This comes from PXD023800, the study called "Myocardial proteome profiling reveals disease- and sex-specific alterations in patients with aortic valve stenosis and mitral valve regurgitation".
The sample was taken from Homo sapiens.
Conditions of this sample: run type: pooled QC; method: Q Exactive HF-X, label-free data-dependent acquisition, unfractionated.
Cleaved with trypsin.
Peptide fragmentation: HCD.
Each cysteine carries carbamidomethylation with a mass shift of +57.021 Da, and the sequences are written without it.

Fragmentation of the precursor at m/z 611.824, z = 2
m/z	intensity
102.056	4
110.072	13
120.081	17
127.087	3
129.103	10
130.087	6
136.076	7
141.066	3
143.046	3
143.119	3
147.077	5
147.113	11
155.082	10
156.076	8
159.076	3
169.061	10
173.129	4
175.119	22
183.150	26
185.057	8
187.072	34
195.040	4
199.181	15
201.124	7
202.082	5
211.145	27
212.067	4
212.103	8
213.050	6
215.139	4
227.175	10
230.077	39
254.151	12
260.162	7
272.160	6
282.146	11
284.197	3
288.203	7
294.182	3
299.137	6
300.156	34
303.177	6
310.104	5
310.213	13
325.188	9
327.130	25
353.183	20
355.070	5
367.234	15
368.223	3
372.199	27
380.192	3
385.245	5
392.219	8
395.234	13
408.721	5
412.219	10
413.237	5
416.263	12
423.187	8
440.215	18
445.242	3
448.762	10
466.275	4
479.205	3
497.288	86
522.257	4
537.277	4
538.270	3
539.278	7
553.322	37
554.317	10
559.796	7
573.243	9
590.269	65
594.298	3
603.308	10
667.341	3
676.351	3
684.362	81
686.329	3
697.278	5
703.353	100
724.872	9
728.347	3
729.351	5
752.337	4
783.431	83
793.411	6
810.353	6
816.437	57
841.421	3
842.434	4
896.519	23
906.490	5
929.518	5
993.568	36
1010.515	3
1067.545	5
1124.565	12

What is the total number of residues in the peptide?
It has 10 residues.

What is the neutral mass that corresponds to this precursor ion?
The expression (m/z − 1.00728) × 2 evaluates to 1221.633 Da.

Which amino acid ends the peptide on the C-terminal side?
Arginine (R).

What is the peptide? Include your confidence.
DNPLVMHQLR [high, 99%]

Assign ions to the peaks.
m/z 175.119: y1
m/z 288.203: y2
m/z 416.263: y3
m/z 553.322: y4
m/z 684.362: y5
m/z 783.431: y6
m/z 392.219: y6++
m/z 896.519: y7
m/z 448.762: y7++
m/z 993.568: y8
m/z 497.288: y8++
m/z 230.077: b2
m/z 327.130: b3
m/z 440.215: b4
m/z 539.278: b5
m/z 667.341: y5-NH3
m/z 212.067: b2-H2O
m/z 213.050: b2-NH3
m/z 310.104: b3-NH3
m/z 423.187: b4-NH3
m/z 522.257: b5-NH3
m/z 202.082: a2
m/z 299.137: a3
m/z 412.219: a4
m/z 603.308: precursor-NH3++
m/z 183.150: int(PL-CO)
m/z 211.145: int(PL)
m/z 212.103: int(NP)
m/z 310.213: int(PLV)
m/z 325.188: int(NPL)
m/z 110.072: Imm-H

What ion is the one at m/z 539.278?
The ion b5 gives the peak at m/z 539.278; it corresponds to the first 5 residues (DNPLV), charge 1+.

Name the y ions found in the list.
y1, y2, y3, y4, y5, y6, y7 and y8.

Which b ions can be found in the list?
b2, b3, b4 and b5.